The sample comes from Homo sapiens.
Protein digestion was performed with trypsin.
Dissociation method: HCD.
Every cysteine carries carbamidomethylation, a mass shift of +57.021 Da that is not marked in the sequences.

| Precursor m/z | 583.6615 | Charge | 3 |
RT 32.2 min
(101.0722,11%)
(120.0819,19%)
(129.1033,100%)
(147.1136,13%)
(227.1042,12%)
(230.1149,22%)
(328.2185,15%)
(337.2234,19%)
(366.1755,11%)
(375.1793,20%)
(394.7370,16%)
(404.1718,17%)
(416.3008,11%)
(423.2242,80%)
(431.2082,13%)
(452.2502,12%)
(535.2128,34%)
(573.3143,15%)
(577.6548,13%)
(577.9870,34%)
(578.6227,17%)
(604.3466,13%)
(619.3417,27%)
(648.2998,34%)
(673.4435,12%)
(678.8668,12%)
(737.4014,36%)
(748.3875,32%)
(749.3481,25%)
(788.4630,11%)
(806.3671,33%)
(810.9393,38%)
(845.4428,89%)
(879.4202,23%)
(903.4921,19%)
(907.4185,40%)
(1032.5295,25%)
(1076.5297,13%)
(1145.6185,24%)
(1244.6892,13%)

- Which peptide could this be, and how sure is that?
  KFTQVLEDDEKIRK
Match confidence: 99%

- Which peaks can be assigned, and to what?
  101.0722 imm. Q | 120.0819 imm. F | 129.1033 y1-H2O | 147.1136 y1 | 328.2185 y5-H2O^2+ | 337.2234 y5^2+ | 394.7370 y6^2+ | 416.3008 y3 | 452.2502 y7^2+ | 573.3143 y9^2+ | 577.6548 precursor-H2O^3+ | 577.9870 precursor-NH3^3+ | 604.3466 b5 | 673.4435 y5 | 737.4014 y12^2+ | 788.4630 y6 | 810.9393 y13^2+ | 903.4921 y7 | 1032.5295 y8 | 1076.5297 b9 | 1145.6185 y9 | 1244.6892 y10